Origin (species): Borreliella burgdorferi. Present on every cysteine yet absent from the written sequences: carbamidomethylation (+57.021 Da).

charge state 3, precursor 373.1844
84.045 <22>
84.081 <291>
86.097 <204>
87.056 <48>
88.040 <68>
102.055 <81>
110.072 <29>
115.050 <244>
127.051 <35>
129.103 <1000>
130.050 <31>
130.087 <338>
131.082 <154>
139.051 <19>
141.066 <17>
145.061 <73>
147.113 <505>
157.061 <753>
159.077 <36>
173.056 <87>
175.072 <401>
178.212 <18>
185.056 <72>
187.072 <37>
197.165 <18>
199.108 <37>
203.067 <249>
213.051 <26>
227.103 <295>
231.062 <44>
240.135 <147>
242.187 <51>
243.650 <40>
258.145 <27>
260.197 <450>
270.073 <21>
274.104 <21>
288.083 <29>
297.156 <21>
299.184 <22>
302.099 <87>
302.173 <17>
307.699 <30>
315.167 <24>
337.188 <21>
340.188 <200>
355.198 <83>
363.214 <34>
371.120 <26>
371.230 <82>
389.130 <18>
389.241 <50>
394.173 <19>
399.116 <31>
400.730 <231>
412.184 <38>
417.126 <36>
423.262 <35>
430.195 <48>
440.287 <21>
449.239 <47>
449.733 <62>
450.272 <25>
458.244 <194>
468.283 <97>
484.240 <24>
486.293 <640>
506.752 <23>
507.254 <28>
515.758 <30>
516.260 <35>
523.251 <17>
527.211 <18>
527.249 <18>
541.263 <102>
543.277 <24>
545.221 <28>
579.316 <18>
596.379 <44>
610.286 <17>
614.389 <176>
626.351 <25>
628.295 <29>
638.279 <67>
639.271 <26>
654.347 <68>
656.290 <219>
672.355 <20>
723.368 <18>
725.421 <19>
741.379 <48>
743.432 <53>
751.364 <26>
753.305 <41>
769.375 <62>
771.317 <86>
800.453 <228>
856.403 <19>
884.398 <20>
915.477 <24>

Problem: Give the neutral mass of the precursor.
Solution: With 1.00728 as the proton mass, (m/z − 1.00728) × 3 = 1116.531 Da.

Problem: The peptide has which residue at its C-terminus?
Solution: Lysine (K).

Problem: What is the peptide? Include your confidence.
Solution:
* SDN[+0.9840]GEKPEIK | 99%

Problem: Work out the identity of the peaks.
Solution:
ion	m/z
y1-H2O	129.103
y4	486.293
y1	147.113
y2	260.197
a2	175.072
y1-NH3	130.087
internal-PE	227.103
immonium K-NH3	84.081
b2	203.067
y7++	400.730
y7	800.453
immonium L/I	86.097
internal-PEI	340.188
y8++	458.244
y5	614.389
internal-EK-H2O	240.135
y4-H2O	468.283
internal-N[+0.9840]G	173.056
internal-N[+0.9840]GE	302.099
internal-EKP	355.198
y3-H2O	371.230
immonium E	102.055
internal-N[+0.9840]G-CO	145.061
b2-H2O	185.056
immonium D	88.040
y8-NH3++	449.733
y6	743.432
y2-H2O	242.187
y3	389.241
internal-N[+0.9840]GEK	430.195
y8-H2O++	449.239
internal-DN[+0.9840]	231.062
y5-H2O	596.379
y4++	243.650
internal-GE	187.072
internal-PE-CO	199.108
internal-DN[+0.9840]GE	417.126
internal-GE-CO	159.077
y9++ isotope	516.260
y6-H2O++	363.214
y9++	515.758
y5++	307.699
internal-DN[+0.9840]G	288.083
y9-H2O++ isotope	507.254
internal-EK	258.145
internal-EKPE	484.240
internal-GEK	315.167
y8	915.477
y9-H2O++	506.752
immonium E-H2O	84.045
y5-NH3++	299.184
internal-EKP-H2O	337.188
internal-GEK-H2O	297.156
y6-H2O	725.421

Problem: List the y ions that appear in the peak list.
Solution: y1, y2, y3, y4, y5, y6, y7, y8 and y9.

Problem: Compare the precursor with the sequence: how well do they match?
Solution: theoretical_mz=373.1839; error=+1.3 ppm.